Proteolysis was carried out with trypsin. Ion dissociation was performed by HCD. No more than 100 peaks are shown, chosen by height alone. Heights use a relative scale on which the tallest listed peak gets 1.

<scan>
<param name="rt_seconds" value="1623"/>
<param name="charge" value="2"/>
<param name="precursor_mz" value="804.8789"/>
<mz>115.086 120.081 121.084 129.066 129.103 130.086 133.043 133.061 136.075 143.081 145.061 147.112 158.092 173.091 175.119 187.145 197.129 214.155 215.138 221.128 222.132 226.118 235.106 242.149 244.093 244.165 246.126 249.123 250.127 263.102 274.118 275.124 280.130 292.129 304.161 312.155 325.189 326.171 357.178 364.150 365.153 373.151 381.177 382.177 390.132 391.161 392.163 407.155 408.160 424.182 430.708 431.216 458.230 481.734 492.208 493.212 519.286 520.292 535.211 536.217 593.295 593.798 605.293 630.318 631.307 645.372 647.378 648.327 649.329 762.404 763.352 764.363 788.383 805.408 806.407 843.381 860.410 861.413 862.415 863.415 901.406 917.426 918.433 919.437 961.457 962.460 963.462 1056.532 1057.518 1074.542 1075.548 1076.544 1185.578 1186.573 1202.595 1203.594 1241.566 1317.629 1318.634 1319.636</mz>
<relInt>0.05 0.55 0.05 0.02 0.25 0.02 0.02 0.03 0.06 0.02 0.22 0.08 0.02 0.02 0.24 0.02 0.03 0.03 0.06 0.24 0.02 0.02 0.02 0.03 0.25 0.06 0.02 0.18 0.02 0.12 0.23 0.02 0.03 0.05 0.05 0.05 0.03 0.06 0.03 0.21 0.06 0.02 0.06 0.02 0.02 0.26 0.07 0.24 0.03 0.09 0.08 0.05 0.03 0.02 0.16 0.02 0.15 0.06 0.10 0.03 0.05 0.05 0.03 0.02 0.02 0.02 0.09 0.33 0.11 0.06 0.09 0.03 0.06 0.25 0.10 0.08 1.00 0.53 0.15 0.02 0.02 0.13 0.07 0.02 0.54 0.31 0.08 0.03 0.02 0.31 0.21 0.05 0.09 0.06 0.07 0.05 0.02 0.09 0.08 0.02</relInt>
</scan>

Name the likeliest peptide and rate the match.
1. (carb)-TFDQLTPDESKER 0.99

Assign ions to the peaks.
120.081: imm(F), 121.084: imm(F) isotope, 145.061: b1, 158.092: y1-NH3, 175.119: y1, 187.145: int(LT-CO), 197.129: int(LT-H2O), 214.155: int(QL-CO), 215.138: int(LT), 235.106: int(FD-CO), 242.149: int(QL), 244.093: int(DQ), 263.102: int(FD), 274.118: b2-H2O, 275.124: b2-H2O isotope, 292.129: b2, 304.161: y2, 357.178: int(DQL), 391.161: int(FDQ), 392.163: int(FDQ) isotope, 407.155: b3, 408.160: b3 isotope, 430.708: y7²⁺, 519.286: y4, 520.292: y4 isotope, 535.211: b4, 536.217: b4 isotope, 593.295: y10-NH3²⁺, 593.798: y10-NH3²⁺ isotope, 630.318: y5-H2O, 631.307: y5-NH3, 648.327: y5, 649.329: y5 isotope, 763.352: y6, 843.381: y7-NH3, 860.410: y7, 861.413: y7 isotope, 862.415: y7 2nd isotope, 863.415: y7 3rd isotope, 961.457: y8, 962.460: y8 isotope, 963.462: y8 2nd isotope, 1056.532: y9-H2O, 1057.518: y9-NH3, 1074.542: y9, 1075.548: y9 isotope, 1076.544: y9 2nd isotope, 1185.578: y10-NH3, 1186.573: y10-NH3 isotope, 1202.595: y10, 1203.594: y10 isotope, 1317.629: y11, 1318.634: y11 isotope, 1319.636: y11 2nd isotope

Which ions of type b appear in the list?
b1, b2, b3 and b4.

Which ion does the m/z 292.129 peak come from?
At m/z 292.129 the ion is b2, which denotes the first 2 residues (TF), charge 1+.

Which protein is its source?
Reticulocalbin-1 (RCN1, Q15293), residues 71 to 83.